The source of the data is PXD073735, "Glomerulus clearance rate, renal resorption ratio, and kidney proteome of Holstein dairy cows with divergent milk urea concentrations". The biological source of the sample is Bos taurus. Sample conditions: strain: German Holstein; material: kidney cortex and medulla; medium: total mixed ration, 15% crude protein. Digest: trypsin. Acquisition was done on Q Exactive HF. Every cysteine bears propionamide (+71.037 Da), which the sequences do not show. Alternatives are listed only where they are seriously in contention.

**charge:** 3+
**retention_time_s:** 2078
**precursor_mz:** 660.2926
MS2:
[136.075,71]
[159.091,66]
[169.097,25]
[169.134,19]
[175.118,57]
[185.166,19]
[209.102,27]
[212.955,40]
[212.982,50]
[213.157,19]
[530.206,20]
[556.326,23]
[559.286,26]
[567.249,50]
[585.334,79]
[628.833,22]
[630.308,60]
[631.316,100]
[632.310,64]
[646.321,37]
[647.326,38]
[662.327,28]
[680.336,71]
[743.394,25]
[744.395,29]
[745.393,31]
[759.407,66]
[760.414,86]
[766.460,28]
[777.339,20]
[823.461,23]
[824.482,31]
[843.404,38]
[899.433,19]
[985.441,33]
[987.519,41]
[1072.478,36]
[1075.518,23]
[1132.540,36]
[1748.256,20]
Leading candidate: HATGEAIYCDDM(+15.99)PVVDR (confidence 90%)
Modified residues: oxidation on M12
Formula: C82H127N23O30S2
Precursor mass error: -0.0 ppm
From protein: Aldehyde oxidase 1 (AOX1, P48034)
Location: 592-608
Species: Bos taurus
Peak identities: y5+ 585.334; b7+ 680.336; imm(Y) 136.075; y1+ 175.118; b6+ 567.249; b8+ 843.404; b7-H2O+ 662.327; b2+ 209.102